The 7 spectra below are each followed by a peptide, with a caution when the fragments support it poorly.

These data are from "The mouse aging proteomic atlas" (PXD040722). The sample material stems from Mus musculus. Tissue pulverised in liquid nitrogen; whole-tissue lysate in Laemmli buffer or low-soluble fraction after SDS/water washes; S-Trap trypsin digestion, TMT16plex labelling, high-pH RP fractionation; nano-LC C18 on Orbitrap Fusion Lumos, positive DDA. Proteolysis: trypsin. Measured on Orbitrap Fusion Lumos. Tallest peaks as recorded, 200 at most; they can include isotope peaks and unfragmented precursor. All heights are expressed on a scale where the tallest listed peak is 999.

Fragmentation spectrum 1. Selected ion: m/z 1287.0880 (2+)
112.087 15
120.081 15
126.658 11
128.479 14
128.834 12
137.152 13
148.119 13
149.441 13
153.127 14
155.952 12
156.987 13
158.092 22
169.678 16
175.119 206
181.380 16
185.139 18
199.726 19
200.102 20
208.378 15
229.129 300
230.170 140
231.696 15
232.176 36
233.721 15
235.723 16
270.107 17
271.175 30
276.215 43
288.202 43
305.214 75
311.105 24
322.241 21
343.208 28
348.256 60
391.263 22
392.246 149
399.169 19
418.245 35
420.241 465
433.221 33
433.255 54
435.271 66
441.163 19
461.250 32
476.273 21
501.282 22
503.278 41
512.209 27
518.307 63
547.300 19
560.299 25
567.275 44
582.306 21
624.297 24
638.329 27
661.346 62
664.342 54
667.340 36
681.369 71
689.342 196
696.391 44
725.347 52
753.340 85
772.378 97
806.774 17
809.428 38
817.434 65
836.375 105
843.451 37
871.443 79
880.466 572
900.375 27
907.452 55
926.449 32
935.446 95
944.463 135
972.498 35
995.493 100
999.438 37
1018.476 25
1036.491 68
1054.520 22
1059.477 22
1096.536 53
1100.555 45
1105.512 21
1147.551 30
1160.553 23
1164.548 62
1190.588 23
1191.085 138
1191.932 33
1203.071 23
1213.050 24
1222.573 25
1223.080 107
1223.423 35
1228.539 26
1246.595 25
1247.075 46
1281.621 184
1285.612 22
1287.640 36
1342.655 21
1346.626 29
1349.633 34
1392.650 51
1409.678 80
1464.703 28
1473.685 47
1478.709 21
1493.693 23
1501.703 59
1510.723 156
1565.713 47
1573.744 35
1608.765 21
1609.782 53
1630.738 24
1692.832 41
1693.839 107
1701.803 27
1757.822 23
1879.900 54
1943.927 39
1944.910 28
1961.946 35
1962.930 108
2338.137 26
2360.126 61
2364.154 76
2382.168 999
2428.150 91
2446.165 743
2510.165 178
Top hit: (tmtpro)-DMGEM(diox)VTQGQTDAQYM(ox)FLR
Posterior probability: 0.75
Other contenders: (tmtpro)-DM(diox)GEMVTQGQTDAQYM(ox)FLR (prob. 0.15)
These differ only in where the modification sits.
Observed mass: 2572.161 Da
Fragment assignments for the leading candidate:
ion	m/z
y7-CH4SO	880.47
b1	420.24
y1	175.12
y11-CH4SO	1281.62
y13-CH4SO	1510.72
a1	392.25
y7	944.46
y8-CH4SO	995.49
y12-CH4SO	1409.68
tag ion	305.21
y5-CH4SO	681.37
y3	435.27
y4-CH4SO	518.31
y9-CH4SO	1096.54
y12	1473.69
y2	288.20
y6-CH4SO	809.43
b6	999.44
y3-NH3	418.25
y2-NH3	271.18
b5	900.38
b8	1228.54
y9	1160.55
y8	1059.48
y1-NH3	158.09
y4	582.31
imm. R-NH3	112.09
imm. F	120.08

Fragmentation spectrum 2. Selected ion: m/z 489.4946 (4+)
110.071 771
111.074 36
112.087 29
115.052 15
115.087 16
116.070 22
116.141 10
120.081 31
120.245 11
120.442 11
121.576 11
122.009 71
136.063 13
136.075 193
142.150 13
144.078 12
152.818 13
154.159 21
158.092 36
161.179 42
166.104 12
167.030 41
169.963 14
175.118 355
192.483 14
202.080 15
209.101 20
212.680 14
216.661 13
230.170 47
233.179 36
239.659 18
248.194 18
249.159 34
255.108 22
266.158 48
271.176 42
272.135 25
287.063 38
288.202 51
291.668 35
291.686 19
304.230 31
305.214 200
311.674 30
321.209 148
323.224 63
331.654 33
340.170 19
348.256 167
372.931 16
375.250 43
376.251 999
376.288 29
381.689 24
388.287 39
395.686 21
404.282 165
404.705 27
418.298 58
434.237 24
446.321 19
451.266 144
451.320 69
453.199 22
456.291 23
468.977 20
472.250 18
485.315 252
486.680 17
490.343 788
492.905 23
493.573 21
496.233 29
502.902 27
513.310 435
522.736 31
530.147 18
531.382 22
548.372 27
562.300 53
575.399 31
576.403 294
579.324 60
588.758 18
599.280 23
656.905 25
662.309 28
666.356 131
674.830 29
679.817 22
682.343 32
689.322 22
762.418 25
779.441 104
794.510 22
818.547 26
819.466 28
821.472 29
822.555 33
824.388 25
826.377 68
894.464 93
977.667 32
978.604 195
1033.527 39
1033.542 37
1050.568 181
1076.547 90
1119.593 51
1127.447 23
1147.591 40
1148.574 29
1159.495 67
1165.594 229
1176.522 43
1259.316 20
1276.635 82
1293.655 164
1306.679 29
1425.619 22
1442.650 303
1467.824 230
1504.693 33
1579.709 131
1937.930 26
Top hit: [+304.2071]-AHC[+45.9877]QN[+0.9840]RDLSQYIR
Posterior probability: 0.90
Observed mass: 1953.949 Da
Fragment assignments:
ion	m/z
b1	376.25
imm. H	110.07
b2	513.31
y1	175.12
y11	1442.65
a2	485.32
y9	1165.59
tag ion	305.21
imm. Y	136.08
y8	1050.57
a1	348.26
y10	1293.66
y3	451.27
y5	666.36
y12	1579.71
y6	779.44
y7	894.46
y10-NH3	1276.64
b7-NH3	1159.50
y4	579.32
y4-NH3	562.30
y2	288.20
b7	1176.52
y2-NH3	271.18
y9-H2O	1147.59
int(HC[+45.9877])	287.06
y8-NH3	1033.54
y1-NH3	158.09
imm. H 13C	111.07
b10	1504.69
b3++	331.65
b6-NH3++	522.74
y9-NH3	1148.57
imm. R-NH3	112.09
b3	662.31
y6-NH3	762.42
int(N[+0.9840]R)	272.14
y3-NH3	434.24
y11-NH3	1425.62
b9-H2O++	679.82
b5++	453.20
b4++	395.69
b7++	588.76
int(RDLS)	472.25
int(HC[+45.9877]QN[+0.9840])	530.15

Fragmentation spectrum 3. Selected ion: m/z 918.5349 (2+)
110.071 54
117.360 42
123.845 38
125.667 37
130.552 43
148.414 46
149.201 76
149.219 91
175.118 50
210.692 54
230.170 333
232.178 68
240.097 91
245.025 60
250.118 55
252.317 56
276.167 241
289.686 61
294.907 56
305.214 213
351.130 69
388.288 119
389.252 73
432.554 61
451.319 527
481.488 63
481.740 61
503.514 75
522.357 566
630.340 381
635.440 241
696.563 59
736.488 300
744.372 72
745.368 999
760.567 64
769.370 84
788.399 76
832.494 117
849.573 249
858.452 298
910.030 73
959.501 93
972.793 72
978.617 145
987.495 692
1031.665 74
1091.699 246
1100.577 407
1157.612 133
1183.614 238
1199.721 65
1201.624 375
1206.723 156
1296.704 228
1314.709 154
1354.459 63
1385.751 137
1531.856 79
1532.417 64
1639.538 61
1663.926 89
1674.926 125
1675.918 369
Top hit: (tmtpro)-D(-h2o)IDDLELTLAK(tmtpro)
Posterior probability: 0.45
Other contenders: (tmtpro)-DID(-h2o)DLELTLAK(tmtpro) (prob. 0.45)
These differ only in where the modification sits.
Observed mass: 1835.055 Da
Fragment assignments for the leading candidate:
ion	m/z
b4	745.37
b6	987.50
y2	522.36
y1	451.32
b7	1100.58
b3	630.34
b8	1201.62
y4	736.49
b5	858.45
y5	849.57
y7	1091.70
y3	635.44
b8-H2O	1183.61
b9-H2O	1296.70
tag ion	305.21
y8	1206.72
b9	1314.71
y6	978.62
b10	1385.75
a6	959.50

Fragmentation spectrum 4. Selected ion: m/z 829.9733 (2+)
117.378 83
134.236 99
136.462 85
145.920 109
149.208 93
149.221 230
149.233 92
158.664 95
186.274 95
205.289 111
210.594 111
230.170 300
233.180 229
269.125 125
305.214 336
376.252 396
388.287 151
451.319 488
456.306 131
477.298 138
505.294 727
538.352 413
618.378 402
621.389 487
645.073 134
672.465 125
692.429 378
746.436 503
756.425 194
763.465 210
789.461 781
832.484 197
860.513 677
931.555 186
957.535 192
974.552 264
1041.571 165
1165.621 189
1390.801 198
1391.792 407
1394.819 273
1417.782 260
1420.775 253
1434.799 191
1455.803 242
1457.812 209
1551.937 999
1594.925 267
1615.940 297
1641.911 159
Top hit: (tmtpro)-AELQ(deam)RAM(ox)SK(tmtpro)
Posterior probability: 0.90
Calculated monoisotopic mass: 1657.9318 Da; Precursor error: +0.1 ppm; Explained intensity: 34%; Bonds covered: 7 of 8; Observed mass: 1657.932 Da
Fragment assignments:
ion	m/z
b2	505.29
y1	451.32
y3-CH4SO	621.39
y2	538.35
b3	618.38
b1	376.25
y4-CH4SO	692.43
tag ion	305.21
b6	974.55
y4	756.43
b6-NH3	957.54
y6	1041.57
a2	477.30

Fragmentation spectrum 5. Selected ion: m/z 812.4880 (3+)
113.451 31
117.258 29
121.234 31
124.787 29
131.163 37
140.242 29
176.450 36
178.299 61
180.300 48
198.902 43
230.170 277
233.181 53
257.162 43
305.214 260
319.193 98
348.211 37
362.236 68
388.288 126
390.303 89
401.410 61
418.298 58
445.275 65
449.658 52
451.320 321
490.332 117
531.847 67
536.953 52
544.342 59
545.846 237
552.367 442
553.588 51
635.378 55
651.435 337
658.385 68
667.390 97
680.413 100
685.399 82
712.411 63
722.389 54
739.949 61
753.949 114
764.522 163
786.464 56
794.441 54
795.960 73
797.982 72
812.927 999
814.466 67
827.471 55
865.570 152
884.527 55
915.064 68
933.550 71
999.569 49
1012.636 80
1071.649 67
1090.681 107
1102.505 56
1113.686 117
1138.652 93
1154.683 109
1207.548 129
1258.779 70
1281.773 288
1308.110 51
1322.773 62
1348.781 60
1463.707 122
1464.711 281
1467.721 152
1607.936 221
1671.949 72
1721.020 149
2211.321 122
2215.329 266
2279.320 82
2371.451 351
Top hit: (tmtpro)-GM(ox)VNK(tmtpro)PATFTIVTK(tmtpro)
Posterior probability: 0.99
Calculated monoisotopic mass: 2434.4439 Da; Precursor error: -0.7 ppm; Explained intensity: 38%; Bonds covered: 10 of 13; Observed mass: 2434.442 Da
Fragment assignments:
ion	m/z
y2	552.37
y3	651.44
y1	451.32
y9	1281.77
tag ion	305.21
b10-CH4SO	1607.94
y4	764.52
y5	865.57
b11-CH4SO	1721.02
y7	1113.69
b5	1154.68
b5-CH4SO	1090.68
y6	1012.64
b10	1671.95
b12-H2O++	933.55
b7-CH4SO	1258.78
b4-CH4SO	658.39
b1	362.24
b2-CH4SO	445.28
b8++	712.41
b7	1322.77
b3-CH4SO	544.34
b10-H2O++	827.47
b4	722.39

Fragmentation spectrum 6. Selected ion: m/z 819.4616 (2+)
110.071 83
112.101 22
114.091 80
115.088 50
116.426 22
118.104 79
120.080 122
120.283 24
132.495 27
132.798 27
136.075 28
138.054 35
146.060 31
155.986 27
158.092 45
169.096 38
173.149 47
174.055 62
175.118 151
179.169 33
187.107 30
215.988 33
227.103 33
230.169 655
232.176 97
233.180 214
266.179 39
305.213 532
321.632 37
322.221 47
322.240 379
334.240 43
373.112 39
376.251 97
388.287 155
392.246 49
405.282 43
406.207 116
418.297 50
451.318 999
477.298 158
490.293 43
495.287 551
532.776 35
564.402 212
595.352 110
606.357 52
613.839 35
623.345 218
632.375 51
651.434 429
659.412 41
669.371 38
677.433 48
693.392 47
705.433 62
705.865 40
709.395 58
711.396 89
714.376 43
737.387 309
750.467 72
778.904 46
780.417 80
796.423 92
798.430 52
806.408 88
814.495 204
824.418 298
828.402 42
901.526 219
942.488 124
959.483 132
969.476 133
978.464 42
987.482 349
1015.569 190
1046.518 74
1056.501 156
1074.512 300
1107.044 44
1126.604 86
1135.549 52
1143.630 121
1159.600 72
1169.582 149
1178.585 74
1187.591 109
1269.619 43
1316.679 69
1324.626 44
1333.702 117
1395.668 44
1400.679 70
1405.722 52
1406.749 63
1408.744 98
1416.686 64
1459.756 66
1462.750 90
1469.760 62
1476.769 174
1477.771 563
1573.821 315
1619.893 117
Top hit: (tmtpro)-W(kyn)QNSYSIK(tmtpro)
Posterior probability: 0.90
Calculated monoisotopic mass: 1636.9070 Da; Precursor error: +1.0 ppm; Explained intensity: 48%; Bonds covered: 7 of 7; Observed mass: 1636.909 Da
Fragment assignments:
ion	m/z
y1	451.32
b1	495.29
tag ion	305.21
y3	651.43
b5	987.48
b3	737.39
b6	1074.51
b4	824.42
y5	901.53
b2	623.35
y2	564.40
y4	814.50
y6	1015.57
b6-H2O	1056.50
b7-H2O	1169.58
b5-H2O	969.48
a5	959.48
y7	1143.63
a2	595.35
b7	1187.59
a4	796.42
b4-H2O	806.41
y7-NH3	1126.60
a6	1046.52
a7	1159.60
a3	709.40
imm. Y	136.08

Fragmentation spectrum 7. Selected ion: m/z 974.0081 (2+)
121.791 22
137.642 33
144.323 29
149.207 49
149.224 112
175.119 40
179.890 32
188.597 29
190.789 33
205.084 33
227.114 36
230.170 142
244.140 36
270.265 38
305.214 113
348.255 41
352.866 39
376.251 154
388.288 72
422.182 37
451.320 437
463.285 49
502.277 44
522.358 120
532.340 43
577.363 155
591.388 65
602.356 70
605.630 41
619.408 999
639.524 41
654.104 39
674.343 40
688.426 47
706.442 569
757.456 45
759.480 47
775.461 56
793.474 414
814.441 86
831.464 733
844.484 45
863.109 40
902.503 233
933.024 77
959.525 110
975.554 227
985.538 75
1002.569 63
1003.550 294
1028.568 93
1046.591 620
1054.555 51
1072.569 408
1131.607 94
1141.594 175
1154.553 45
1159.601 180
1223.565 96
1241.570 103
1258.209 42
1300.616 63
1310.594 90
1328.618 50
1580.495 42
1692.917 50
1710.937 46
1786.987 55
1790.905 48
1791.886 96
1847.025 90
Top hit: [+304.2071]-ASRPDATC[+47.9847]SSPAK[+304.2071]
Posterior probability: 0.40
Other contenders: something unlisted (prob. 0.60)
Observed mass: 1946.002 Da
Fragment assignments:
ion	m/z
y3	619.41
b5	831.46
y4	706.44
y1	451.32
y5	793.47
b7	1003.55
b6	902.50
a7	975.55
b1	376.25
y2	522.36
tag ion	305.21
b9	1241.57
b9-H2O	1223.57
b10-H2O	1310.59
b5-NH3	814.44
b7-H2O	985.54
b3-NH3	602.36
a3	591.39
a10	1300.62
y5-H2O	775.46
b10	1328.62
b2	463.29
y4-H2O	688.43
b8	1154.55
b7++	502.28
a1	348.26
int(SR)	244.14